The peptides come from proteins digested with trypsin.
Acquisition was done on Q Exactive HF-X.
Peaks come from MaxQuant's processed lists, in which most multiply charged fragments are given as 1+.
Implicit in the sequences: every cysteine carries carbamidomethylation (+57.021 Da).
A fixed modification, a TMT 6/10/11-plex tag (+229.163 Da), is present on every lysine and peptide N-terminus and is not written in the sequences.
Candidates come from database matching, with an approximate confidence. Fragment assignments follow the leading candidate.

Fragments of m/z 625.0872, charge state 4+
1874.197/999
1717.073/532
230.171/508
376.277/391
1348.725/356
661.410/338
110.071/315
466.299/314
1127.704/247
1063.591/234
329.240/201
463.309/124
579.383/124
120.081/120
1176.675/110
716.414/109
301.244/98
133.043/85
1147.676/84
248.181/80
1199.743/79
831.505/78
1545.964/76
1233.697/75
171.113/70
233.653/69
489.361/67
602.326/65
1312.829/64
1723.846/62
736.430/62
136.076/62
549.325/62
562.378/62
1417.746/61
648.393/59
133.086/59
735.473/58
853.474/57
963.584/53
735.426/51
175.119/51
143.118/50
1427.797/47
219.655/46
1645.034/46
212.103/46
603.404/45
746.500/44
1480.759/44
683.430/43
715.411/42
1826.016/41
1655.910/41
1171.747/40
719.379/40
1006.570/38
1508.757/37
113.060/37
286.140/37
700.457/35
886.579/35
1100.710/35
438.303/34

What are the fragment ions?
y1 at 376.277 | y2 at 463.309 | y4 at 661.410 | b6 at 1006.570 | b7 at 1063.591 | b8 at 1176.675 | b9 at 1233.697 | b10 at 1348.725 | b11 at 1508.757 | b13 at 1723.846 | a11 at 1480.759 | internal-IGD at 286.140 | imm(F) at 120.081 | imm(C(cam)) at 133.043 | imm(Y) at 136.076 | cleaved tag at 230.171

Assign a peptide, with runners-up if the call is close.
RYPNVFGIGDCTNLPTSK
Conf.: 99%